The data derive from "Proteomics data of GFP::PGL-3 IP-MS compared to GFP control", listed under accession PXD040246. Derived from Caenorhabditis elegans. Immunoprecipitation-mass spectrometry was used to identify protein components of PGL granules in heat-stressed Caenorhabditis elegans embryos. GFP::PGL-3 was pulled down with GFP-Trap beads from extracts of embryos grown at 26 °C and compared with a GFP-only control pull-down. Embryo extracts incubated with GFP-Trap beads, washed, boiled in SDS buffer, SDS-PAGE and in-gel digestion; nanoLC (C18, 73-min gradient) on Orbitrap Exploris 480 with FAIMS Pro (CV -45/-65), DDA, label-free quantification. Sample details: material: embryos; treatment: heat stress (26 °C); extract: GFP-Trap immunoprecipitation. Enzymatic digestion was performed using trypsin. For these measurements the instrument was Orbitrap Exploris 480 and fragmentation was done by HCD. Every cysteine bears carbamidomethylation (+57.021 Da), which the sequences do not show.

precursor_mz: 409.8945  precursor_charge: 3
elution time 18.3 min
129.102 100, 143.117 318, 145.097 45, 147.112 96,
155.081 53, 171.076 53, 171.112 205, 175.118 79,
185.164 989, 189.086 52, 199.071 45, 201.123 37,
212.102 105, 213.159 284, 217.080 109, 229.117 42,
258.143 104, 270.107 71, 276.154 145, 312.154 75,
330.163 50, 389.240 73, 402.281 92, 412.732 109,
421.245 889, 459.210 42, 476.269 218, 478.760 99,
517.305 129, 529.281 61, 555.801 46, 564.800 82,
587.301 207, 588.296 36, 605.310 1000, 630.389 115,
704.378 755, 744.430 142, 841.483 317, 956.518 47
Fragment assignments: {"y1": 175.118, "y3": 402.281, "y4": 517.305, "y5": 630.389, "y6": 744.430, "y7": 841.483, "y7^2": 421.245, "y8": 956.518, "y8^2": 478.760, "y9^2": 529.281, "y10^2": 564.800, "b2": 171.112, "y7-17^2": 412.732, "y10-18^2": 555.801, "a2": 143.117}
Possible peptides:
- VATDPNLDVKR (99%)
Mods: none; Share of listed intensity explained: 36%; Bond coverage: 9 of 10; Protein match: 26S proteasome non-ATPase regulatory subunit 1 (rpn-2, Q18115); Residues: 585-595; Species: Caenorhabditis elegans; Precursor neutral mass: 1226.662 Da